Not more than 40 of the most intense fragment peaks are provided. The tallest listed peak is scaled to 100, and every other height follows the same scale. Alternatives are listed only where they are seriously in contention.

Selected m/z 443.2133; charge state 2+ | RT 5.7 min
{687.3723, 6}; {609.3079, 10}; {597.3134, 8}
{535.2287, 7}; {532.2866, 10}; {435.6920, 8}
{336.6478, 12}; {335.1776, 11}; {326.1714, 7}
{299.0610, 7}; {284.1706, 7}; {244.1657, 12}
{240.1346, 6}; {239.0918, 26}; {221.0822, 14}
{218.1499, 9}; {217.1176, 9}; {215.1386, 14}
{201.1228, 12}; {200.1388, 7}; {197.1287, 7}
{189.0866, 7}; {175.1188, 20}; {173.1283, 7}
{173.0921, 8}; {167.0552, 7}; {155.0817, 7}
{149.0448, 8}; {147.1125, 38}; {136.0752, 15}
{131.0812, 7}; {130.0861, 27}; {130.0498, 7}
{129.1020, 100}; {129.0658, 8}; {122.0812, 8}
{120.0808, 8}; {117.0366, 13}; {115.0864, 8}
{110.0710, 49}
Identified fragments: {"y1": 147.1125, "y2": 284.1706, "y4": 532.2866, "y5 2+": 335.1776, "y1-H2O": 129.1020, "y1-NH3": 130.0861, "y5-H2O 2+": 326.1714, "a2": 189.0866, "immonium H": 110.0710, "immonium F": 120.0808}
Peptide matches: {"DTHFTHK": "98%"}
Precursor mass error: -2.3 ppm
Backbone bonds with an ion: 4 of 6
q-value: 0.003
Measured neutral mass: 884.412 Da

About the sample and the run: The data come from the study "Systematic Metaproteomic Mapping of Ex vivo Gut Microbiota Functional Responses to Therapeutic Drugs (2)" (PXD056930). The sample: organism: human gut metagenome; material: feces (ex vivo cultured gut microbiota). Peptides were generated by digestion with trypsin. Setup: Orbitrap Exploris 480, HCD.